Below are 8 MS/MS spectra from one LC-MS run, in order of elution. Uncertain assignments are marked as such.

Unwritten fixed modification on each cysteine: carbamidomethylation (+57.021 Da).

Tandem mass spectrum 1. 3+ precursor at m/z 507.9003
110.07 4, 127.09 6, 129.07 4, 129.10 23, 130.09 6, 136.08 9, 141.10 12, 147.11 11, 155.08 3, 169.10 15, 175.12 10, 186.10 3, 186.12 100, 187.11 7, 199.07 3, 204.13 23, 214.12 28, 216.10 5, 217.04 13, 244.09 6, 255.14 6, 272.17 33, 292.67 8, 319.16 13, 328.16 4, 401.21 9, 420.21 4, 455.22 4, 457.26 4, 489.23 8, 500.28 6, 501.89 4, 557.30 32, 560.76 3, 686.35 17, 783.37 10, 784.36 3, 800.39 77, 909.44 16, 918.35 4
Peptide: unidentified
Neutral mass: 1520.679 Da

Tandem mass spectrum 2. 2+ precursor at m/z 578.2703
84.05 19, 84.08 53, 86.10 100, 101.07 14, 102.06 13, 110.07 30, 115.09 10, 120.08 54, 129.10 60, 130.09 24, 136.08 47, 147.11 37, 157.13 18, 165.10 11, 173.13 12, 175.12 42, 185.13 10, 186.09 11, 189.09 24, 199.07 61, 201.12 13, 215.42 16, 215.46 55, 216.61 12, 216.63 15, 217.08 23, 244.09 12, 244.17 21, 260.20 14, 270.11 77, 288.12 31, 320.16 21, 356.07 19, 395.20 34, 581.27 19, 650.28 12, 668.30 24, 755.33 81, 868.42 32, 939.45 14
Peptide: DTALSSADYGR - good
Calculated mass: 1154.5204 Da
Precursor mass error: +4.9 ppm
Matched intensity: 55%
Neutral mass: 1154.526 Da
Ion assignments: 86.10 Imm-L/I; 136.08 Imm-Y; 157.13 internal AL-CO; 173.13 internal LS-CO; 175.12 y_1; 185.13 internal AL; 189.09 a_2; 199.07 b_2-H2O; 201.12 internal LS; 217.08 b_2; 270.11 b_3-H2O; 288.12 b_3; 395.20 y_3; 581.27 y_5; 668.30 y_6; 755.33 y_7; 868.42 y_8; 939.45 y_9

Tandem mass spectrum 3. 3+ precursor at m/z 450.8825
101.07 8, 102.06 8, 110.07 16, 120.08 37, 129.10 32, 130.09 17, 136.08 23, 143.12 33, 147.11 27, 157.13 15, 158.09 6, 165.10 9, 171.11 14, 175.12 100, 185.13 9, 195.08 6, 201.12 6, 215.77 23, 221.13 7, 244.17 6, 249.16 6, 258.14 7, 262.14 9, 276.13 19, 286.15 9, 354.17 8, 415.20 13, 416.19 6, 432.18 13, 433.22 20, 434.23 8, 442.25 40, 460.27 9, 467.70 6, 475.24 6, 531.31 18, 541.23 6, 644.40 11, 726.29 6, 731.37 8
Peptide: VAVFAHGDYEDK - firm
Calculated mass: 1349.6252 Da
Precursor mass error: +0.4 ppm
Matched intensity: 39%
Neutral mass: 1349.626 Da
Ion assignments: 102.06 Imm-E; 110.07 Imm-H; 120.08 Imm-F; 129.10 y_1-H2O; 130.09 y_1-NH3; 136.08 Imm-Y; 143.12 a_2; 147.11 y_1; 171.11 b_2; 262.14 y_2; 432.18 y_7++; 467.70 y_8++; 541.23 y_9++; 726.29 y_6

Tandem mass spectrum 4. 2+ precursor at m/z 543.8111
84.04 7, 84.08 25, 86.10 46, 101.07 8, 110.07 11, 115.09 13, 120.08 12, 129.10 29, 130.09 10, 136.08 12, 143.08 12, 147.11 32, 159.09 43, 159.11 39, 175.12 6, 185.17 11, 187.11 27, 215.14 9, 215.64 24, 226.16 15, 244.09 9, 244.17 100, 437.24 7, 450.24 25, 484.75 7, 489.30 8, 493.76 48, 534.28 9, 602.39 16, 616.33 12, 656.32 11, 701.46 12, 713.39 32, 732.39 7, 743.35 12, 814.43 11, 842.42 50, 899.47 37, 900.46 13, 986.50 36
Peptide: AADQVLTQLK - good
Calculated mass: 1085.6081 Da
Precursor mass error: -0.4 ppm
Matched intensity: 25%
Neutral mass: 1085.608 Da
Ion assignments: 84.04 Imm-Q-NH3; 84.08 Imm-K-NH3; 86.10 Imm-L/I; 101.07 Imm-Q; 115.09 a_2; 129.10 y_1-H2O; 130.09 y_1-NH3; 143.08 b_2; 147.11 y_1; 489.30 y_4; 602.39 y_5; 701.46 y_6

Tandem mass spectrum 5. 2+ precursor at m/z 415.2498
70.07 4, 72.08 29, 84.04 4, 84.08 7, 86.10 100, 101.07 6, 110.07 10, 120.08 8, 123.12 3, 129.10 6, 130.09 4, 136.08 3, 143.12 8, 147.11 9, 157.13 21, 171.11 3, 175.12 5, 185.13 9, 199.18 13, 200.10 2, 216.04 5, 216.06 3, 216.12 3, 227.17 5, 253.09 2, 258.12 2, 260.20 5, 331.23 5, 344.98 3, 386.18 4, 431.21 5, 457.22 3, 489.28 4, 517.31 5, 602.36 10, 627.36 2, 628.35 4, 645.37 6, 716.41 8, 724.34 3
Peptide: LAQWALK - firm
Calculated mass: 828.4858 Da
Precursor mass error: -0.9 ppm
Matched intensity: 62%
Neutral mass: 828.485 Da
Ion assignments: 84.04 Imm-Q-NH3; 84.08 Imm-K-NH3; 86.10 Imm-L/I; 101.07 Imm-Q; 129.10 y_1-H2O; 130.09 y_1-NH3; 147.11 y_1; 157.13 a_2; 185.13 b_2; 200.10 internal AQ; 258.12 internal WA; 260.20 y_2; 331.23 y_3; 386.18 internal AQW; 457.22 internal AQWA; 517.31 y_4; 628.35 y_5-NH3; 645.37 y_5; 716.41 y_6

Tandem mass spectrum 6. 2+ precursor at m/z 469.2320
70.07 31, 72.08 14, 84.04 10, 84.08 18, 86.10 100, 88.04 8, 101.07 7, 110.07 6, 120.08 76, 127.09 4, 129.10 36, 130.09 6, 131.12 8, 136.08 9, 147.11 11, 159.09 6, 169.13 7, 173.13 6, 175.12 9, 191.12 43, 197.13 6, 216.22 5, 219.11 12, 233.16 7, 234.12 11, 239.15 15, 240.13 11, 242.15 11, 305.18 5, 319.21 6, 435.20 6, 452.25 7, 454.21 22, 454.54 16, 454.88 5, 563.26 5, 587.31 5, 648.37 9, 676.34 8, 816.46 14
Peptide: NFLQEMR - fair
Neutral mass: 936.449 Da
Ion assignments: 84.04 Imm-E-H2O; 86.10 Imm-L/I; 101.07 Imm-Q; 120.08 Imm-F; 175.12 y_1; 234.12 a_2; 435.20 y_3; 563.26 y_4; 676.34 y_5

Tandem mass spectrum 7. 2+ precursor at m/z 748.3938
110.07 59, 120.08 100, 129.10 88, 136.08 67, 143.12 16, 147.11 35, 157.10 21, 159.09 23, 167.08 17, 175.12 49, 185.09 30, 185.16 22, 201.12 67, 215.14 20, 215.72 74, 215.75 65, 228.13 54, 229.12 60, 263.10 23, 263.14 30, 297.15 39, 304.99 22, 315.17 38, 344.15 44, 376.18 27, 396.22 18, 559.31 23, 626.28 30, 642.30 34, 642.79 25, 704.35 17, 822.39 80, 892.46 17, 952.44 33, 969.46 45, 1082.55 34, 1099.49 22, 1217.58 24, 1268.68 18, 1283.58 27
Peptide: LNSVIFPVSYNDK - firm
Calculated mass: 1494.7718 Da
Precursor mass error: +0.8 ppm
Matched intensity: 45%
Neutral mass: 1494.773 Da
Ion assignments: 120.08 Imm-F; 129.10 y_1-H2O; 136.08 Imm-Y; 147.11 y_1; 228.13 b_2; 297.15 b_3-H2O; 315.17 b_3; 376.18 y_3; 396.22 b_4-H2O; 626.28 y_5; 822.39 y_7; 952.44 y_8-NH3; 969.46 y_8; 1082.55 y_9

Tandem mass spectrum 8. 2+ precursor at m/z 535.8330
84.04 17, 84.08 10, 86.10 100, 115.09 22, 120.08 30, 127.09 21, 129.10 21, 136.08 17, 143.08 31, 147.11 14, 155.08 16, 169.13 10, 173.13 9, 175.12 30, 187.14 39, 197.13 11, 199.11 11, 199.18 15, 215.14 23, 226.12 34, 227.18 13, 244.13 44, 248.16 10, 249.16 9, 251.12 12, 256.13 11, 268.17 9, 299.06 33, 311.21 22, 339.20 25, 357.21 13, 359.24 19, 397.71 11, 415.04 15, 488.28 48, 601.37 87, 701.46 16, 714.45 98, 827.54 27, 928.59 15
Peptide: DKLLLEALR - good
Calculated mass: 1069.6495 Da
Precursor mass error: +1.8 ppm
Matched intensity: 57%
Neutral mass: 1069.651 Da
Ion assignments: 84.04 Imm-E-H2O; 84.08 Imm-K-NH3; 86.10 Imm-L/I; 175.12 y_1; 199.18 internal LL-CO; 226.12 b_2-H2O; 227.18 internal LL; 244.13 b_2; 339.20 b_3-H2O; 357.21 b_3; 359.24 y_3; 488.28 y_4; 601.37 y_5; 714.45 y_6; 827.54 y_7

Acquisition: The protease here was trypsin. Mass spectrometer Q Exactive HF-X, fragmentation HCD.